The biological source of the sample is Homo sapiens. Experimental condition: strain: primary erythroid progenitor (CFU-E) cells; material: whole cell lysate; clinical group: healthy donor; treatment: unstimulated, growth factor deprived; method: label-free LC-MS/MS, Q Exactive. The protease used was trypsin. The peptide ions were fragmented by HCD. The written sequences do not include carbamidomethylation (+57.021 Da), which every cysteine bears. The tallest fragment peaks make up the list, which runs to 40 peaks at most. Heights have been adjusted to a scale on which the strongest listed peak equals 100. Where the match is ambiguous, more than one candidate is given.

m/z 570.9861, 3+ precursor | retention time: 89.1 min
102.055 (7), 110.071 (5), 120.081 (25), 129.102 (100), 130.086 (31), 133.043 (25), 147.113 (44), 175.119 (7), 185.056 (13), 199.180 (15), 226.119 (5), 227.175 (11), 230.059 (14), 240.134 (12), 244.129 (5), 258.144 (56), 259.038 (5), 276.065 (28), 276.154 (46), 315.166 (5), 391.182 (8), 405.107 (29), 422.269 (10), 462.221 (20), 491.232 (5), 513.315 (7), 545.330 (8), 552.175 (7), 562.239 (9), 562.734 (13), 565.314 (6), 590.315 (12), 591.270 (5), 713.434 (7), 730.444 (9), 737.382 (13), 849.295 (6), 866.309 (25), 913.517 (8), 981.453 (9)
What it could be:
1. KDKFSFDLGKGEVIK: fairly confident
Mass error: +0.7 ppm | Intensity explained: 38% | Cleavages seen: 5 of 14 | Species: Homo sapiens | Precursor neutral mass: 1709.936 Da
What each peak is:
imm(E) 102.055
imm(F) 120.081
y1-H2O 129.102
y1-NH3 130.086
y1 147.113
b2-H2O 226.119
b2 244.129
KGE internal 315.166
y8(2+) 422.269
y5 545.330
precursor-NH3(3+) 565.314
y7 730.444